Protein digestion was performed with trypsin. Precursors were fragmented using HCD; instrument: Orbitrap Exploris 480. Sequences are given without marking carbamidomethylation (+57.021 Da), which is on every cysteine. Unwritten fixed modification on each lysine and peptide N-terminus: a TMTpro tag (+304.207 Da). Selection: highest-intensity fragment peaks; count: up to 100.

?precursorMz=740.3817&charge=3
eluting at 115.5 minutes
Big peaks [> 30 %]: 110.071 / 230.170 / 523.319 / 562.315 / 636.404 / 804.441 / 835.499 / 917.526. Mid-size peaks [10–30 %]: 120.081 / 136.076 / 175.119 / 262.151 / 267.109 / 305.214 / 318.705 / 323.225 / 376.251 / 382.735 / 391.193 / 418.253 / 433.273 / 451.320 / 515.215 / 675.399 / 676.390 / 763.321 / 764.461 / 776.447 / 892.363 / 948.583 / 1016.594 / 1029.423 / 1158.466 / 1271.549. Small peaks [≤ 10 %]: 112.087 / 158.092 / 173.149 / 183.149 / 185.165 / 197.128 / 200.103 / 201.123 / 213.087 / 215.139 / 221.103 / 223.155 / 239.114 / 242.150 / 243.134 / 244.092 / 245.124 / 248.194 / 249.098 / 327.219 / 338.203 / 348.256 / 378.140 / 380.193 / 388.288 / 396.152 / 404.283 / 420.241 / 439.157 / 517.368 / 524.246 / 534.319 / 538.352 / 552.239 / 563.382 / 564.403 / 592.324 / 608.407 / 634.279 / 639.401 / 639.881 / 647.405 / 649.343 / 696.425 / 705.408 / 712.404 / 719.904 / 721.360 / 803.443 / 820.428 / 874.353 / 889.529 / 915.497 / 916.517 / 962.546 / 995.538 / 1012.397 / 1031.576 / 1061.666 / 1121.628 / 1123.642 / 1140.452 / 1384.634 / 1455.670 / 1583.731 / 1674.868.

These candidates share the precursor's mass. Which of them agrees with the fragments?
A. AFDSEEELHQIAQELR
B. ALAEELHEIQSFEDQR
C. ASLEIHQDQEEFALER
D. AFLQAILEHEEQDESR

Final answer: D, AFLQAILEHEEQDESR.

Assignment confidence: firm, 99%
Peak labels: immonium H 110.071, immonium R-NH3 112.087, immonium F 120.081, y1-NH3+ 158.092, y1+ 175.119, int QA 200.103, int LE-CO 215.139, int EH-CO 239.114, int LQ 242.150, int LE 243.134, int QD 244.092, y2-NH3+ 245.124, int EH-H2O 249.098, y2+ 262.151, int EH 267.109, whole tag 305.214, a1+ 348.256, b1+ 376.251, int EHE-H2O 378.140, int LEH 380.193, y3+ 391.193, int EHE 396.152, y8++ 515.215, b2+ 523.319, a3+ 608.407, y5+ 634.279, b3+ 636.404, b10-H2O++ 719.904, y6+ 763.321, b4+ 764.461, b5+ 835.499, y7-H2O+ 874.353, y7+ 892.363, b6+ 948.583, y8-NH3+ 1012.397, y8+ 1029.423, b7+ 1061.666, y9-H2O+ 1140.452, y9+ 1158.466, y10+ 1271.549, y11+ 1384.634, y12+ 1455.670, y13+ 1583.731